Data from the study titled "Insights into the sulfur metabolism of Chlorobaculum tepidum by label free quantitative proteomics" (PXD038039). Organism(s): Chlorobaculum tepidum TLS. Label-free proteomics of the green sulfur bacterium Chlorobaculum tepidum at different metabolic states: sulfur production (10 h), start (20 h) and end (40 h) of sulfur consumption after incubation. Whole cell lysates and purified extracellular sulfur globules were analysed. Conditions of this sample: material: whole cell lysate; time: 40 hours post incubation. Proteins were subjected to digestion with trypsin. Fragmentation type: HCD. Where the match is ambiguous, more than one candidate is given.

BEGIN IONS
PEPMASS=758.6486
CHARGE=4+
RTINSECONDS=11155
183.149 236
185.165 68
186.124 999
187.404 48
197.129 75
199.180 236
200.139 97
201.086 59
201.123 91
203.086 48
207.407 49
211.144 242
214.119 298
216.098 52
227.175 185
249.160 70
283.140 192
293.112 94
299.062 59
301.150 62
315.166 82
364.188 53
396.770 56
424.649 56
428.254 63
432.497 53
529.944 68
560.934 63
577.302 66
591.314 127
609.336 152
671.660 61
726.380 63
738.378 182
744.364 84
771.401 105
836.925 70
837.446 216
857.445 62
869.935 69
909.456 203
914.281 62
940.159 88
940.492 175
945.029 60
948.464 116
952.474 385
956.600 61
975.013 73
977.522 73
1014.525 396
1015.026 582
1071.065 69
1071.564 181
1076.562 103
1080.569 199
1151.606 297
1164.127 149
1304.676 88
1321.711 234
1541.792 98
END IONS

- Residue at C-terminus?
  That is arginine (R).

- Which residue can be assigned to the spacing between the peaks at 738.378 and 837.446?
  The distance between the peaks is 99.068, which fits the residue mass of valine (V), 99.068.

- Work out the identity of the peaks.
  609.336: y5, 738.378: y6 +E, 837.446: y7 +V, 952.474: y8 +D, 1080.569: y9 +K, 1151.606: y10 +A, 1321.711: y12 +GI, 1541.792: y14 +GY, 771.401: y14^2, 909.456: y16^2 +FE, 1014.525: y18^2 +PL, 1071.065: y19^2 +L, 940.159: y25^3, 214.119: b2 +NV, 301.150: b3 +S, 577.302: b5 +LY, 1304.676: y12-NH3, 283.140: b3-H2O, 186.124: a2, 183.149: internal-LP-CO, 200.139: internal-AK, 201.123: internal-SL, 211.144: internal-LP, 293.112: internal-YE, 315.166: internal-EGK, 364.188: internal-SLY, 428.254: internal-EGKL, 940.492: y25^3+i, 1015.026: y18^2+i

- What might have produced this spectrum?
  NVSLYEGKLPLFEGYGIAKDVESIFSR
Posterior probability: 99%

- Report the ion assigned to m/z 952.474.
  mz=952.474; ion=y8; description=the last 8 residues (DVESIFSR), charge 1+

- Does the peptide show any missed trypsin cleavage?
  No cut occurred after K8 and K19, so the count is 2.